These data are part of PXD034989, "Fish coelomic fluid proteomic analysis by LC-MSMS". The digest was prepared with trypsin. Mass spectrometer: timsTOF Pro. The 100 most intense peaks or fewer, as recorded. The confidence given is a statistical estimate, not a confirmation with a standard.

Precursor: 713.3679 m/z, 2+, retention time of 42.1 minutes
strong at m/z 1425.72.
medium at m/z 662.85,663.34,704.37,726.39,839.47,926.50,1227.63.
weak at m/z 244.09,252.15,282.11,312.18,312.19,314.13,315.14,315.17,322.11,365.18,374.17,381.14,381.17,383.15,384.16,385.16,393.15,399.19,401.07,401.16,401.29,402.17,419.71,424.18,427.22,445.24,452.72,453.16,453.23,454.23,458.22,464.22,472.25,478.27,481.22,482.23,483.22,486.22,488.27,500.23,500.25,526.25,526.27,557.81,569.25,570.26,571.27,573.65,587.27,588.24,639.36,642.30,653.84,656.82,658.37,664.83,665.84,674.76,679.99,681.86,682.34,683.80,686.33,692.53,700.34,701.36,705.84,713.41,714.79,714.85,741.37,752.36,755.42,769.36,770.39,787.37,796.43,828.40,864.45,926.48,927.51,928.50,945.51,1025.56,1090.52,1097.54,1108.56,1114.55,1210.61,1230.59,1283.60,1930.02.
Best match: TPDSVSISIVDHR
How sure: firm
Modified residues: none | Monoisotopic mass: 1424.7260 Da | Intensity explained: 67% | Bonds covered: 10 of 12
Fragment matches:
1425.72	prec
926.50	y8
726.39	y6
839.47	y7
704.37	prec-H2O++
662.85	y12++
1227.63	y11
312.18	y2
1025.56	y9
639.36	y5
927.51	y8 13C
787.37	b8
569.25	b6-H2O
500.23	b5
383.15	b4-H2O
653.84	y12-H2O++
482.23	b5-H2O
587.27	b6
1114.55	b11
682.34	b7-H2O
314.13	b3
486.22	internal-PDSVS
401.16	b4
1210.61	y11-NH3
526.27	y4
700.34	b7
769.36	b8-H2O